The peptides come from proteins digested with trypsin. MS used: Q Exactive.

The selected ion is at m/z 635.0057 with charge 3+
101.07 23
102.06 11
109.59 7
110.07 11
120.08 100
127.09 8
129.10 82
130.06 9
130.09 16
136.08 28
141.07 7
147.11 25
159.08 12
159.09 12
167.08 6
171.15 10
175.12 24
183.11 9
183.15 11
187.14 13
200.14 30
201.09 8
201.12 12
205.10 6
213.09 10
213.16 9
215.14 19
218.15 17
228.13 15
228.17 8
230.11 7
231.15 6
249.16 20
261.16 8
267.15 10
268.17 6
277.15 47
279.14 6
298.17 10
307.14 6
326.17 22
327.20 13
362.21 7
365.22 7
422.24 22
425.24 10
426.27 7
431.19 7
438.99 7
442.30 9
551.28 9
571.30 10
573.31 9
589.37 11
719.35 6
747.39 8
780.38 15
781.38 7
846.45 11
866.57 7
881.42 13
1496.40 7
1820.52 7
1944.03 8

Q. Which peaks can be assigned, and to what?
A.
mz,ion
101.07,immonium Q
102.06,immonium E
120.08,immonium F
129.10,y1-H2O+
130.09,y1-NH3+
147.11,y1+
183.11,y3++
200.14,y2-H2O+
201.12,y2-NH3+
218.15,y2+
228.17,b2+
230.11,int. GTA
362.21,int. TIF
365.22,y3+
422.24,y4+
442.30,b4+
551.28,y5+
589.37,b5+
780.38,y8+
881.42,y9+

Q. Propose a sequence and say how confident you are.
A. KVTIFFGTQTGTAEGFAK
Estimated probability: 0.99
Other candidates: -

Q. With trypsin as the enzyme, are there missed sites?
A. The count is 1, after K1.

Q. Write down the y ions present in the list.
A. y1, y2, y3, y4, y5, y8 and y9.

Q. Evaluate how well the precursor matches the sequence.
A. Error +3.4 ppm vs. calculated m/z 635.0035.